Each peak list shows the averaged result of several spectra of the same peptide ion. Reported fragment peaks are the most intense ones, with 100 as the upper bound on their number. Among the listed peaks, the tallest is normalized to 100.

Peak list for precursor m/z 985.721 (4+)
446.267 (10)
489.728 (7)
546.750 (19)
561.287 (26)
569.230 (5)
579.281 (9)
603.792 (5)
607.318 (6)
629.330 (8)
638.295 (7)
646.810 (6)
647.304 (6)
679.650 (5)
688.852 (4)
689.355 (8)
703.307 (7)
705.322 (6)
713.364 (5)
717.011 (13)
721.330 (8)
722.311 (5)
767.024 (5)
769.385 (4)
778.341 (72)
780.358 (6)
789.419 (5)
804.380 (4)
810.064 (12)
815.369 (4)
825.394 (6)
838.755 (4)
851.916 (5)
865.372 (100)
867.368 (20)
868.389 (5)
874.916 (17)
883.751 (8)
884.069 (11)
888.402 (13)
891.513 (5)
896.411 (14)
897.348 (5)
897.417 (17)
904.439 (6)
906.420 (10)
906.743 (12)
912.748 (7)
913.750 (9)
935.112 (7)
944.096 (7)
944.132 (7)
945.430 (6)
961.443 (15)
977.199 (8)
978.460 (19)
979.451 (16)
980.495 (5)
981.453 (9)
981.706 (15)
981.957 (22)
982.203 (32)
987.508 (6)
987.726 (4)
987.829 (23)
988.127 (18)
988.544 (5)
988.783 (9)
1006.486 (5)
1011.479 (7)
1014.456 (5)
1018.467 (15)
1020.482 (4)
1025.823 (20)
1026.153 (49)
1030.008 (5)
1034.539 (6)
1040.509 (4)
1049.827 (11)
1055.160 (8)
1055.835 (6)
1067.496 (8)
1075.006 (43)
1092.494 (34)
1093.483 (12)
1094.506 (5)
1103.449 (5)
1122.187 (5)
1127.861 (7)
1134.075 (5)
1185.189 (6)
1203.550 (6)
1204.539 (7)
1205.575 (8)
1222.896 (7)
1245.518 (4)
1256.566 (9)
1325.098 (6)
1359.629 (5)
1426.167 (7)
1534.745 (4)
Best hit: EVAMGAC[+57.0215]HSLTHLTWVQNLPC[+57.0215]LESLNLSGC[+57.0215]N[+0.9840]GLTR, fairly high
Chemical formula: C166H267N49O54S4
Matched intensity: 59%
Backbone bonds with an ion: 15 of 34
Marked peaks:
865.372: y8
778.341: y7
1026.153: b27 3+ iso1
1075.006: b19 2+
1092.494: y10
982.203: precursor-NH3 4+ iso3
561.287: y5
981.957: precursor-NH3 4+ iso2
1025.823: b27 3+
546.750: y10 2+
978.460: y9
988.127: b26 3+
897.417: b16 2+
979.451: y9 iso1
1018.467: b18 2+
961.443: b17 2+
981.706: precursor-NH3 4+ iso1
896.411: y16 2+
717.011: b19 3+
888.402: b16-H2O 2+
1093.483: y10 iso1
446.267: y4
981.453: precursor-NH3 4+
721.330: y6
1205.575: y11
489.728: y9 2+
638.295: y12-NH3 2+
1127.861: y29 3+
703.307: y6-H2O
647.304: y12 2+ iso1
1203.550: b21 2+
646.810: y12 2+
1534.745: y14

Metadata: Taxon: Zea mays. The spectra were recorded with CID fragmentation.